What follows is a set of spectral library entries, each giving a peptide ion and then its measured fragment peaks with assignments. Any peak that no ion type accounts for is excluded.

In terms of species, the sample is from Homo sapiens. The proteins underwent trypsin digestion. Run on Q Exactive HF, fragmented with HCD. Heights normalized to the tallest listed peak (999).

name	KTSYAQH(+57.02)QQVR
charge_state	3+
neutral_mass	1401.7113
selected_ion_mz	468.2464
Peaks
101.071;84 [Q immonium]  110.072;260 [H immonium]  112.087;74 [R-NH3 immonium]  136.075;314 [Y immonium]  158.093;89 [y1-NH3]  175.119;506 [y1]  189.087;69 [internal TS]  274.188;92 [y2]
362.697;167 [y5++]  402.247;126 [y3]  418.211;146 [y6-NH3++]  462.242;347 [y7++]  530.305;377 [y4]  543.774;185 [y8++]  578.781;89 [y9-NH3++]  587.290;684 [y9++]
628.808;119 [y10-H2O++]  629.306;146 [y10-NH3++]  637.815;999 [y10++]  724.385;352 [y5]  835.409;71 [y6-NH3]  852.437;209 [y6]  923.487;198 [y7]
How sure: 90%

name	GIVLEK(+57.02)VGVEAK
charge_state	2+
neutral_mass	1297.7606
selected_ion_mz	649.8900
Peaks
102.056;128 [E immonium]  129.103;900 [y1-H2O]  130.087;282 [y1-NH3]  143.118;875 [a2]  147.113;540 [y1]  171.113;747 [b2]  185.165;186 [internal IV-CO]  200.140;118 [y2-H2O]
201.123;116 [y2-NH3]  213.160;172 [internal IV]  215.140;116 [internal LE-CO]  218.151;680 [y2]  243.134;78 [internal LE]  270.182;999 [b3]  329.183;123 [y3-H2O]  347.193;121 [y3]
383.266;148 [b4]  458.760;66 [y8++]  503.285;468 [y5]  515.302;587 [y9++]  527.323;76 [internal VLEK(+57.02)]  564.836;620 [y10++]  602.352;524 [y6]  787.470;561 [y7]
796.498;196 [b7]  916.511;841 [y8]  952.580;92 [b9]  1029.595;889 [y9]  1081.626;152 [b10]  1128.666;327 [y10]
How sure: 90%

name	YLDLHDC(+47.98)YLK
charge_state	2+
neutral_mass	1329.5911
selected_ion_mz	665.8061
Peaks
110.072;351 [H immonium]  129.102;649 [y1-H2O]  130.087;485 [y1-NH3]  136.076;999 [Y immonium]  147.113;925 [y1]  249.160;440 [a2]  260.197;351 [y2]  392.183;122 [b3]
423.262;120 [y3]  757.352;136 [b6]  826.353;178 [y6]  908.355;118 [b7]  1054.457;113 [y8]
How sure: 90%